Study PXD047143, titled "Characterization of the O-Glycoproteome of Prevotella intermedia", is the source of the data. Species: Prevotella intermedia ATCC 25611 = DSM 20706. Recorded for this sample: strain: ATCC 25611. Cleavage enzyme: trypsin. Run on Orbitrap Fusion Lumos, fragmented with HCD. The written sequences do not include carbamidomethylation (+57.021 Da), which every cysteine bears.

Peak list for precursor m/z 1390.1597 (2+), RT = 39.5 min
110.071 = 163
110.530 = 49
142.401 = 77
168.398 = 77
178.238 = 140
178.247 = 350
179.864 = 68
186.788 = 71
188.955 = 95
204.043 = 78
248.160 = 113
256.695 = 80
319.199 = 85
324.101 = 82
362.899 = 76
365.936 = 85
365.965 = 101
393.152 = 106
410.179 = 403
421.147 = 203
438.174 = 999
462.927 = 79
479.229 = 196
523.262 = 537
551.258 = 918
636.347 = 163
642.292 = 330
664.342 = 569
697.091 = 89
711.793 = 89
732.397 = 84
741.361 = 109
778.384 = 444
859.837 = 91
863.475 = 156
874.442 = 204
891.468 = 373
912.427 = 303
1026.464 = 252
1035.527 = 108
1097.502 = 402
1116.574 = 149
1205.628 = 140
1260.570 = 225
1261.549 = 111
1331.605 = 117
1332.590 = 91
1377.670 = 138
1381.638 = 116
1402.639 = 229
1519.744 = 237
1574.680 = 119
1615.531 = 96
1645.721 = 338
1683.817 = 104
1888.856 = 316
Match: NEGHIINIGSVAGDAAYANGNVYCATK
Chance of being right: 99%
PTMs: only the fixed ones
Theoretical neutral mass: 2778.3031 Da
Matched intensity: 80%
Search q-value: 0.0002
Residues the ladder does not order: N1-H4, G9-S10, G13-D14, G20-N21, T26-K27
Fragment ions:
110.071 = 163 <imm. H>
110.530 = 49 <?>
142.401 = 77 <?>
168.398 = 77 <?>
178.238 = 140 <?>
178.247 = 350 <?>
179.864 = 68 <?>
186.788 = 71 <?>
188.955 = 95 <?>
204.043 = 78 <?>
248.160 = 113 <y2>
256.695 = 80 <?>
319.199 = 85 <y3>
324.101 = 82 <internal-YC>
362.899 = 76 <?>
365.936 = 85 <?>
365.965 = 101 <?>
393.152 = 106 <?>
410.179 = 403 <a4>
421.147 = 203 <b4-NH3>
438.174 = 999 <b4>
462.927 = 79 <?>
479.229 = 196 <y4>
523.262 = 537 <a5>
551.258 = 918 <b5>
636.347 = 163 <a6>
642.292 = 330 <y5>
664.342 = 569 <b6>
697.091 = 89 <?>
711.793 = 89 <?>
732.397 = 84 <?>
741.361 = 109 <y6>
778.384 = 444 <b7>
859.837 = 91 <?>
863.475 = 156 <a8>
874.442 = 204 <b8-NH3>
891.468 = 373 <b8>
912.427 = 303 <y8>
1026.464 = 252 <y9>
1035.527 = 108 <b10>
1097.502 = 402 <y10>
1116.574 = 149 <b11-H2O>
1205.628 = 140 <b12>
1260.570 = 225 <y11>
1261.549 = 111 <?>
1331.605 = 117 <y12>
1332.590 = 91 <?>
1377.670 = 138 <b14>
1381.638 = 116 <precursor-NH3++>
1402.639 = 229 <y13>
1519.744 = 237 <b16>
1574.680 = 119 <y15>
1615.531 = 96 <?>
1645.721 = 338 <y16>
1683.817 = 104 <?>
1888.856 = 316 <y19>